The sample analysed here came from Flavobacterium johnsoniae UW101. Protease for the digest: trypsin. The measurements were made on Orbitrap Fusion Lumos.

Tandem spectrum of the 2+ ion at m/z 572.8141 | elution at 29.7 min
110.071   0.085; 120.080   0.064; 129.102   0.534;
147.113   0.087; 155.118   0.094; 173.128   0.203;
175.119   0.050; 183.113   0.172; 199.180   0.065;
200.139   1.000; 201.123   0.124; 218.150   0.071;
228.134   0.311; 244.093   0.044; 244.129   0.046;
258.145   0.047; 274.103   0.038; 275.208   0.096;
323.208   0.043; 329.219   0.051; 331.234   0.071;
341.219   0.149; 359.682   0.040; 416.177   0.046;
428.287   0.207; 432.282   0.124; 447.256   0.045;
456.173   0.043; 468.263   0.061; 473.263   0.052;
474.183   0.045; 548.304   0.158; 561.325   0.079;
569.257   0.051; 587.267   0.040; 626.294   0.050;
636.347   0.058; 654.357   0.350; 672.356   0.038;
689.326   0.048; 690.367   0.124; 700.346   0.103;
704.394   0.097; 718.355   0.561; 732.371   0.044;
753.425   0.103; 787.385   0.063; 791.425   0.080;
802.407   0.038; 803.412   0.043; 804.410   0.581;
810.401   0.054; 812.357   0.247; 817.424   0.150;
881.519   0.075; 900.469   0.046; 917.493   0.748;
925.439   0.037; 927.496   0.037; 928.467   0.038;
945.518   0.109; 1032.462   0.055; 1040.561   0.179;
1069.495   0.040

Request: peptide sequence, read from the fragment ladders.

The precursor is at m/z 572.8141, its charge is 2+, and its neutral mass is 1143.614 Da.

y ions in order from the C-terminus, measured from water plus a proton (19.018):
y1 147.113: +128.095 = K
y2 218.150: +71.037 = A
y3 331.234: +113.084 = L/I
y4 432.282: +101.048 = T
y5 561.325: +129.043 = E
y6 690.367: +129.042 = E
y7 804.410: +114.043 = N
y8 917.493: +113.083 = L/I
Whole peptide (MH+) minus the last y ion: 227.13 = a mass that would fit A + R, or L/I + N, or Q + V

In the b series, reading runs from the N-terminus and begins at a proton (1.007):
b2 228.134: +227.127 = a mass that would fit A + R, or L/I + N, or Q + V
b3 341.219: +113.085 = L/I

Result: [227.127]LNEETLAK, incomplete where a mass is shown. Any L could be I.

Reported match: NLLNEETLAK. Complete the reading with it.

Gap 227.127 -> NL (227.127)
Calculated mass 1143.614 Da; observed 1143.614 Da.

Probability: 0.99
Peaks accounted for:
147.113: y(1) +K
218.150: y(2) +A
331.234: y(3) +L
432.282: y(4) +T
561.325: y(5) +E
690.367: y(6) +E
804.410: y(7) +N
917.493: y(8) +L
228.134: b(2) +NL
341.219: b(3) +L
129.102: y(1)-H2O
201.123: y(2)-NH3
672.356: y(6)-H2O
787.385: y(7)-NH3
900.469: y(8)-NH3
323.208: b(3)-H2O
200.139: a(2)
244.093: int(NE)
474.183: int(NEET)